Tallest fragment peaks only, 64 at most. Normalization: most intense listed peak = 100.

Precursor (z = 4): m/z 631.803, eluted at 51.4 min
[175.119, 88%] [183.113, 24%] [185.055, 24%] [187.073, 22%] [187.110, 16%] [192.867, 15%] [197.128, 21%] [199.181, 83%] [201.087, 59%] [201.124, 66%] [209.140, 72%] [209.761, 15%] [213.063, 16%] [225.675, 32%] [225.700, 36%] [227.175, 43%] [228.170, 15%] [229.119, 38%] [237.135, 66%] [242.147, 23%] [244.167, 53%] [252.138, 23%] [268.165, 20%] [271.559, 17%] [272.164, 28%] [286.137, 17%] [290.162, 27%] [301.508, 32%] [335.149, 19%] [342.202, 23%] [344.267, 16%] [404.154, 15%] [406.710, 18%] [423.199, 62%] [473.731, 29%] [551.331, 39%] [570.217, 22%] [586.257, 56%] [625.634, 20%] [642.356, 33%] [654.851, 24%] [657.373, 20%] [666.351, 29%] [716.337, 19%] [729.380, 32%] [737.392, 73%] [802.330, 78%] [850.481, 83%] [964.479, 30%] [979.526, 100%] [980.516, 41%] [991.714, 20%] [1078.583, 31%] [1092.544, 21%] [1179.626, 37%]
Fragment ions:
175.119 y1
551.331 y4
666.351 y5
737.392 y6
850.481 y7
979.526 y8
1078.583 y9
1179.626 y10
654.851 y11++
237.135 b2
423.199 b4
586.257 b5
802.330 b7
290.162 b3-H2O
335.149 b6-H2O++
209.140 a2
183.113 internal TV-H2O
187.073 internal AD
201.087 internal AE
201.124 internal TV
229.119 internal DL
286.137 internal VAD
342.202 internal VEL
Best match: HVADYTDLDDAETVELADFTKR [secure, 99%]
Elemental formula: C109H166N28O41 | Theoretical neutral mass: 2523.1765 Da | Share of listed intensity explained: 57% | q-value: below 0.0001 | Precursor neutral mass: 2523.183 Da | Order not fixed by the main ion series: H1-V2, A3-D4, T6-D7, L8-A11, F19-K21

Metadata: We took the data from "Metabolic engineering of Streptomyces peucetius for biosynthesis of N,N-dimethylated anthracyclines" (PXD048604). Species of origin: Streptomyces peucetius subsp. caesius. Protease used: trypsin. Instrument: Q Exactive HF, HCD.